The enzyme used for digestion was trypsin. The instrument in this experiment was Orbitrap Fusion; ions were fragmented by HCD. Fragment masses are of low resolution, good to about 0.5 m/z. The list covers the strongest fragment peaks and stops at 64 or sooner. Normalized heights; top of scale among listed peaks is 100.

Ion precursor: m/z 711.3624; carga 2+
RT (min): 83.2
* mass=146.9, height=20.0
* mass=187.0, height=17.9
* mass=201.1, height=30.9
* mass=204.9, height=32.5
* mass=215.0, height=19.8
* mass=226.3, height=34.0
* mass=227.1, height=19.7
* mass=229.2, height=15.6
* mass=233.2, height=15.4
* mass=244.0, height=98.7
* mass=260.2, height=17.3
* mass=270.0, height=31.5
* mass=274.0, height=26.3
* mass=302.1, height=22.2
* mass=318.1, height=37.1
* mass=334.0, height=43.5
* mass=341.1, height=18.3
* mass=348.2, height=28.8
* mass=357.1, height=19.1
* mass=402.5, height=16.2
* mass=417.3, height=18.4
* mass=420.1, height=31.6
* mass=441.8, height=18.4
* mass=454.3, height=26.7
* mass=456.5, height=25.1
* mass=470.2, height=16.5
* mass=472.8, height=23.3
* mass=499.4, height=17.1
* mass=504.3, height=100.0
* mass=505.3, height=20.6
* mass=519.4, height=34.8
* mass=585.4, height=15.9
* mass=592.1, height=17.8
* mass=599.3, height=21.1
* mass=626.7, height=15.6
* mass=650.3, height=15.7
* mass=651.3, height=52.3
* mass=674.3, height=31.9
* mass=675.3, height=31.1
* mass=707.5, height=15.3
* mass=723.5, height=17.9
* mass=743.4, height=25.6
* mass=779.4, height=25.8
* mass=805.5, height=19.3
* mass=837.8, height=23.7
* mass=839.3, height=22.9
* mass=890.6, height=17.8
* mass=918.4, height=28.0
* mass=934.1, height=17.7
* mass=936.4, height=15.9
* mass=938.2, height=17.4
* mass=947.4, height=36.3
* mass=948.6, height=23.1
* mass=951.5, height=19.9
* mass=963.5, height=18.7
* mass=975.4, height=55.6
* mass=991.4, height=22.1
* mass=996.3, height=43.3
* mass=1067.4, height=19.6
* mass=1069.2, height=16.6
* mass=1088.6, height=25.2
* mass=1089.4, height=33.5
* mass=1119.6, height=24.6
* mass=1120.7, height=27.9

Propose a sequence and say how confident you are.
M[+15.9949]GELGLMGIPYPK, firm

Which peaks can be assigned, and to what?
[(146.9, "y1"), (244.0, "y2"), (504.3, "y4"), (674.3, "y6"), (805.5, "y7"), (975.4, "y9"), (1088.6, "y10"), (204.9, "b2"), (334.0, "b3"), (187.0, "b2-H2O"), (599.3, "y5-H2O or b6-H2O"), (918.4, "y8 or b9"), (505.3, "y4+i")]

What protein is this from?
Rubredoxin (HMPREF0389_01462, D6GTM4), residues 45 to 57.